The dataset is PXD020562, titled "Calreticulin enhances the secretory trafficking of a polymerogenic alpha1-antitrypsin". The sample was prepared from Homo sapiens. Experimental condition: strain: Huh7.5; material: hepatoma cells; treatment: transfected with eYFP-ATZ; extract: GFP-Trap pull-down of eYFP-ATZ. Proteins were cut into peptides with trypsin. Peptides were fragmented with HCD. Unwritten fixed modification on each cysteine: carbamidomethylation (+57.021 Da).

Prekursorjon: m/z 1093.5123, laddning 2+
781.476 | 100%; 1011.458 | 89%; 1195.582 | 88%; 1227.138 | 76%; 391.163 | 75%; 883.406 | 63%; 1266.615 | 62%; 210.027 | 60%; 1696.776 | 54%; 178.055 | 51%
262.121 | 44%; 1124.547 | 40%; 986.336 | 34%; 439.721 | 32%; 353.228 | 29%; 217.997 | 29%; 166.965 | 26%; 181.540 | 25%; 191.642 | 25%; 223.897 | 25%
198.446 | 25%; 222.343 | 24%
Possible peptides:
* FNEVSSQQAAIQAYEDMVR: 0.90
PTMs: none
Molecular formula: C93H144N26O33S
Theoretical neutral mass: 2185.0110 Da
Precursor mass error: -0.4 ppm
Matched intensity: 48%
Bond coverage: 8 of 18
Species: Homo sapiens
Stretches of unproven order: F1-N2, S5-Q8, A13-R19
Annotated peaks: 262.121: b2, 391.163: b3, 883.406: y7, 1011.458: y8, 1124.547: y9, 1195.582: y10, 1266.615: y11, 1696.776: y15